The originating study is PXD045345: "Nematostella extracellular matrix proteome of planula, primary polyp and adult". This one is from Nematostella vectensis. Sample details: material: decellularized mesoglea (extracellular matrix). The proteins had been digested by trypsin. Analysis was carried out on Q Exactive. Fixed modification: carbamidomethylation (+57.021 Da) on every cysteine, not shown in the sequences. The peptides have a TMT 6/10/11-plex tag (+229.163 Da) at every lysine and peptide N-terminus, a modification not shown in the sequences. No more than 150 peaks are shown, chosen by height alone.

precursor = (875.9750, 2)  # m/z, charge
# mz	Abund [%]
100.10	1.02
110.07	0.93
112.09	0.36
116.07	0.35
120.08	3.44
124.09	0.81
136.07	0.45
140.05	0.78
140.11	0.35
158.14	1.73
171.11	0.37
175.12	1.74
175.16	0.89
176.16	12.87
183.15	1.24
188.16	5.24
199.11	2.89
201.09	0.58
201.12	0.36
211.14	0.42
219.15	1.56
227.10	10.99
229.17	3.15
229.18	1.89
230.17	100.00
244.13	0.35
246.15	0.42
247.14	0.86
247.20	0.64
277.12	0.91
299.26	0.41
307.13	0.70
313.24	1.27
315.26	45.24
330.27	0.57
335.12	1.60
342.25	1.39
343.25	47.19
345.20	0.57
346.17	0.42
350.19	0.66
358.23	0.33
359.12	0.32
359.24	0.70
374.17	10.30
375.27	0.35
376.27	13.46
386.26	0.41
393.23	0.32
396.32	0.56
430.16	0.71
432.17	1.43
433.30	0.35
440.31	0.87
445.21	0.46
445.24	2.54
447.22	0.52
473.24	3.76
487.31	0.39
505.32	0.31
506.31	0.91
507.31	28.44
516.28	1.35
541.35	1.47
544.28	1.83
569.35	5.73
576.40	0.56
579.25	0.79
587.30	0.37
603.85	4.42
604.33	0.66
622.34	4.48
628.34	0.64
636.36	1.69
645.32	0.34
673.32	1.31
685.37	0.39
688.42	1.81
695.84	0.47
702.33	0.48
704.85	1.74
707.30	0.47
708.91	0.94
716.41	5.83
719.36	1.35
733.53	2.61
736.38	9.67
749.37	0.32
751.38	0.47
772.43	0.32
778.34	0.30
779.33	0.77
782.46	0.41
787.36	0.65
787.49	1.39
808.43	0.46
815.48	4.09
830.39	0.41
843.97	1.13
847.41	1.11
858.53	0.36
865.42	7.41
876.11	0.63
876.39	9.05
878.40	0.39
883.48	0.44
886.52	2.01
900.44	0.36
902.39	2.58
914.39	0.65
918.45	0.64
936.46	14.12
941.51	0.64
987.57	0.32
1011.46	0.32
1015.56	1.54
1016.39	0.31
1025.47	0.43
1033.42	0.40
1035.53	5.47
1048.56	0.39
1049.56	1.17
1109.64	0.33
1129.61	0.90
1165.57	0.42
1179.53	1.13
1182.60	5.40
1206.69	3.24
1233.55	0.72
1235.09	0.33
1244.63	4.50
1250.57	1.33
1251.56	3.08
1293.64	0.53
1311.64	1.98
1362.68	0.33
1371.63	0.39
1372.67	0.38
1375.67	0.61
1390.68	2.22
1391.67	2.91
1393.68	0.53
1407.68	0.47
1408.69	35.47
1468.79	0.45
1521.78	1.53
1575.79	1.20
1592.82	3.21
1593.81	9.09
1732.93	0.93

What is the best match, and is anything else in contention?
IPEFVAENDMK
ID confidence: secure, 99%
Runners-up: none found

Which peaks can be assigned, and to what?
* 120.08 = imm F
* 171.11 = int(VA)
* 199.11 = int(PE-CO)
* 201.09 = int(AE)
* 219.15 = int(FV-CO)
* 227.10 = int(PE)
* 230.17 = whole tag
* 247.14 = int(FV)
* 277.12 = int(EF)
* 315.26 = a1
* 343.25 = b1
* 359.12 = int(END)
* 374.17 = int(PEF)
* 376.27 = y1
* 430.16 = int(AEND)
* 440.31 = b2
* 447.22 = int(EFVA)
* 473.24 = int(PEFV)
* 507.31 = y2
* 541.35 = a3
* 544.28 = int(PEFVA)
* 569.35 = b3
* 604.33 = y3-H2O
* 622.34 = y3
* 673.32 = int(PEFVAE)
* 688.42 = a4
* 695.84 = y10-H2O++
* 704.85 = y10++
* 716.41 = b4
* 719.36 = y4-NH3
* 736.38 = y4
* 787.49 = a5
* 815.48 = b5
* 847.41 = y5-H2O
* 858.53 = a6
* 865.42 = y5
* 886.52 = b6
* 918.45 = y6-H2O
* 936.46 = y6
* 987.57 = a7
* 1015.56 = b7
* 1035.53 = y7
* 1129.61 = b8
* 1165.57 = y8-NH3
* 1182.60 = y8
* 1244.63 = b9
* 1293.64 = y9-H2O
* 1311.64 = y9
* 1375.67 = b10
* 1390.68 = y10-H2O
* 1391.67 = y10-NH3
* 1408.69 = y10

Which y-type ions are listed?
y1, y2, y3, y4, y5, y6, y7, y8, y9 and y10.

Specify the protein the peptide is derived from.
Poly [ADP-ribose] polymerase (NEMVEDRAFT_v1g234959, A7S5J9), residues 70 to 80.

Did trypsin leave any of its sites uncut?
No site was missed.